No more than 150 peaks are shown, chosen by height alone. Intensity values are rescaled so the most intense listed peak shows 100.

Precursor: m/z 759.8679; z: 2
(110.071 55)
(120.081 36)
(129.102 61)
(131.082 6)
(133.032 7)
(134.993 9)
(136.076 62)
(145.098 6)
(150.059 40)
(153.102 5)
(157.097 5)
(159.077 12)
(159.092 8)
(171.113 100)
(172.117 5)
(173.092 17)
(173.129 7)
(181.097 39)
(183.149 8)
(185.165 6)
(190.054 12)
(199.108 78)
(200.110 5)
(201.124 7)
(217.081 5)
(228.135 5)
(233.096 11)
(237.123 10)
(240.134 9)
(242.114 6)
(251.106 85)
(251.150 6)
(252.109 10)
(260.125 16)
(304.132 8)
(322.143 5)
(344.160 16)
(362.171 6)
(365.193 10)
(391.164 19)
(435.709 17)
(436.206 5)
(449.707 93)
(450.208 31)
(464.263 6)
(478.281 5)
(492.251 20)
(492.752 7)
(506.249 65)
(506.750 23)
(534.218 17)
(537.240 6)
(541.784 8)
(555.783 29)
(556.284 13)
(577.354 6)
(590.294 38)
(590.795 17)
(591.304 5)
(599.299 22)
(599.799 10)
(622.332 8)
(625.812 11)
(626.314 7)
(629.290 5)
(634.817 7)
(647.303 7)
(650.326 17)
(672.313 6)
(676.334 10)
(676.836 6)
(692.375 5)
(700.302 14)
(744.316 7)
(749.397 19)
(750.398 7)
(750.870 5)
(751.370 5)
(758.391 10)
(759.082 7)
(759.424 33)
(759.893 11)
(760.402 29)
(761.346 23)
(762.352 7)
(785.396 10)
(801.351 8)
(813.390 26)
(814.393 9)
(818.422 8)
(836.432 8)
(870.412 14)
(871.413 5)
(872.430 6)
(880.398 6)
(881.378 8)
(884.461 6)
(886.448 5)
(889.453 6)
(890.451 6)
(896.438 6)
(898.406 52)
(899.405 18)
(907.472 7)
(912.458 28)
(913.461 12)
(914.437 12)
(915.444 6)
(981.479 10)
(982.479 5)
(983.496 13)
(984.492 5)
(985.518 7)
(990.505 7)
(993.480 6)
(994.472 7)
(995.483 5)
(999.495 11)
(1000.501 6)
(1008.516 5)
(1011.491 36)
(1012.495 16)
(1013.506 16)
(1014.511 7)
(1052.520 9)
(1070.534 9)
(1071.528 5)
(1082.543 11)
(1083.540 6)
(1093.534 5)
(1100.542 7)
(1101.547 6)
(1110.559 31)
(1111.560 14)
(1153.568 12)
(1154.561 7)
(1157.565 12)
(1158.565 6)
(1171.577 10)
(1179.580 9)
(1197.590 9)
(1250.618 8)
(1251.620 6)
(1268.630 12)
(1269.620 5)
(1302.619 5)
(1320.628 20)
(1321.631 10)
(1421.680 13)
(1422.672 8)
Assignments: 150.06 -> y1; 251.11 -> y2; 322.14 -> y3; 872.43 -> y8; 985.52 -> y9; 1100.54 -> y10; 1157.57 -> y11; 1320.63 -> y12; 1421.68 -> y13; 199.11 -> b2; 362.17 -> b3; 534.22 -> b5; 647.30 -> b6; 898.41 -> b8; 449.71 -> b8 2+; 1011.49 -> b9; 506.25 -> b9 2+; 1110.56 -> b10; 555.78 -> b10 2+; 1197.59 -> b11; 599.30 -> b11 2+; 1268.63 -> b12; 634.82 -> b12 2+; 233.10 -> y2-H2O; 304.13 -> y3-H2O; 391.16 -> y4-H2O; 1302.62 -> y12-H2O; 181.10 -> b2-H2O; 344.16 -> b3-H2O; 629.29 -> b6-H2O; 744.32 -> b7-NH3; 880.40 -> b8-H2O; 881.38 -> b8-NH3; 993.48 -> b9-H2O; 994.47 -> b9-NH3; 1093.53 -> b10-NH3; 1179.58 -> b11-H2O; 590.29 -> b11-H2O 2+; 1250.62 -> b12-H2O; 625.81 -> b12-H2O 2+; 676.33 -> b13-H2O 2+; 171.11 -> a2; 870.41 -> a8; 983.50 -> a9; 131.08 -> int(SA-CO); 145.10 -> int(AT-CO); 159.08 -> int(SA); 173.09 -> int(AT); 228.14 -> int(LN); 242.11 -> int(SAT-H2O); 251.15 -> int(HL); 252.11 -> int(NH); 260.13 -> int(SAT); 365.19 -> int(LNH); 464.26 -> int(NHLV); 478.28 -> int(LNHL); 110.07 -> imm(H); 136.08 -> imm(Y); 172.12 -> a2 isotope; 200.11 -> b2 isotope; 450.21 -> b8 2+ isotope; 506.75 -> b9 2+ isotope; 556.28 -> b10 2+ isotope; 590.80 -> b11-H2O 2+ isotope; 599.80 -> b11 2+ isotope; 626.31 -> b12-H2O 2+ isotope; 676.84 -> b13-H2O 2+ isotope; 871.41 -> a8 isotope; 899.41 -> b8 isotope; 984.49 -> a9 isotope; 995.48 -> b9-NH3 isotope; 1012.50 -> b9 isotope; 1013.51 -> b9 2nd isotope; 1014.51 -> b9 3rd isotope; 1101.55 -> y10 isotope; 1111.56 -> b10 isotope; 1158.57 -> y11 isotope; 1251.62 -> b12-H2O isotope; 1321.63 -> y12 isotope; 1422.67 -> y13 isotope
Candidates: {"PTYGDLNHLVSATM": 0.99}
Mods: none; Chemical formula: C66H103N17O22S; Monoisotopic mass: 1517.7184 Da; Mass error: +1.9 ppm

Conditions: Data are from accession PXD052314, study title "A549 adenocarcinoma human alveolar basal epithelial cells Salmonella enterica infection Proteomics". Species in the dataset: Escherichia coli and Homo sapiens. Conditions of this sample: strain: A549; material: cells. Data were acquired on peptides that had not been treated with a protease. Note that the data were acquired on Orbitrap Exploris 480 with HCD fragmentation.